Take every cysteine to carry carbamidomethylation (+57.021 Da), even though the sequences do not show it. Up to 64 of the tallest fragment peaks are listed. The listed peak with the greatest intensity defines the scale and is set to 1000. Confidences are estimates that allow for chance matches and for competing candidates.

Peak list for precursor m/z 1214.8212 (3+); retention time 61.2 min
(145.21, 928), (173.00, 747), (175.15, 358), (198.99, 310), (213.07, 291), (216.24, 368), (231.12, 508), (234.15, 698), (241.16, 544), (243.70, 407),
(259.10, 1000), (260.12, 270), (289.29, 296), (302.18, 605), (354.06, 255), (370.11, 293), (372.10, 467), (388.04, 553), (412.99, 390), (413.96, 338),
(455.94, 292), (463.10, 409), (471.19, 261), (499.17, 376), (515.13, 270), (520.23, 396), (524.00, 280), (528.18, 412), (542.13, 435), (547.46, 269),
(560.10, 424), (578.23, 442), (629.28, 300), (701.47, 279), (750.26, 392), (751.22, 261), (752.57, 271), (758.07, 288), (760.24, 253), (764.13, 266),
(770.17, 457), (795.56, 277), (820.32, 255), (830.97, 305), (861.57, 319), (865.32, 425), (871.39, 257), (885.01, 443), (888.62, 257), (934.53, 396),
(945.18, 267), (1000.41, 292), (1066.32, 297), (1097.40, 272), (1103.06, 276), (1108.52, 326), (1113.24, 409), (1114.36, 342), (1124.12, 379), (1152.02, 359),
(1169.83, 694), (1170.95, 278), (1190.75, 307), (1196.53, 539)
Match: TAEEELSSGGEQSPENEDDNNSKSDENGDDNDSK
How sure: fairly confident
Other contenders: none
Formula: C138H212N42O74; Error: +8.3 ppm; Backbone bonds with an ion: 11 of 33; Source protein: Mitochondrial intermembrane space import and assembly protein 40 (MIA40, P36046); Location: 82-115; Residues whose order the peaks leave open: T1-A2, L6-S7, S8-S13, P14-D18, D19-S24, D25-N27, G28-D29, N31-D32, S33-K34
Labelled peaks: y2 = 234.15, y4 = 463.10, y5 = 578.23, y7 = 750.26, y10 = 1108.52, y21²⁺ = 1169.83, b2 = 173.00, b3 = 302.18, b5 = 560.10, b7 = 760.24, b18²⁺ = 945.18, a2 = 145.21

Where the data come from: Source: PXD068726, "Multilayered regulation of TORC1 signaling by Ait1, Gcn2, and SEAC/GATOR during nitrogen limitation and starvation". Derived from Saccharomyces cerevisiae. Protease used: trypsin. Which instrument? Orbitrap Fusion Lumos. Fragment m/z values are accurate only to about 0.5.